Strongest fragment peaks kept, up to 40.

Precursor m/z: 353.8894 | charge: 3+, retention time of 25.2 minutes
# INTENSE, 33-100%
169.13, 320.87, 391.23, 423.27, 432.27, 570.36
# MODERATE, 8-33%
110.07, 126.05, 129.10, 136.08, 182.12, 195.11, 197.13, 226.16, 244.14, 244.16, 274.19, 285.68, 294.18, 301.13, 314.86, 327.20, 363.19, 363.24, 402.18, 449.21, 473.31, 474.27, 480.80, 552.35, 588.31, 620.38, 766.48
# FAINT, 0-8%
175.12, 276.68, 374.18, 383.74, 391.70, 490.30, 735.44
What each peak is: 244.16 [y2], 473.31 [y4], 570.36 [y5], 285.68 [y5++], 766.48 [y7], 383.74 [y7++], 432.27 [y8++], 480.80 [y9++], 320.87 [y9+++], 197.13 [b2], 294.18 [b3], 391.23 [b4], 490.30 [b5], 129.10 [y1-H2O], 226.16 [y2-H2O], 552.35 [y5-H2O], 276.68 [y5-H2O++], 423.27 [y8-H2O++], 169.13 [a2], 363.24 [a4], 195.11 [int PP], 327.20 [int PTK], 620.38 [int PPVPTK]
Proposed peptide: VPPPVPTKPK [very high]
Modified residues: none
Elemental formula: C51H86N12O12
Mass error: -2.3 ppm
Cleavages seen: 7 of 9
Taxon: Homo sapiens
Measured neutral mass: 1058.646 Da
Stretches of unproven order: T7-K8, P9-K10

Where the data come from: The specimen is from Homo sapiens. Proteins were cut into peptides with trypsin. Fragmentation: HCD.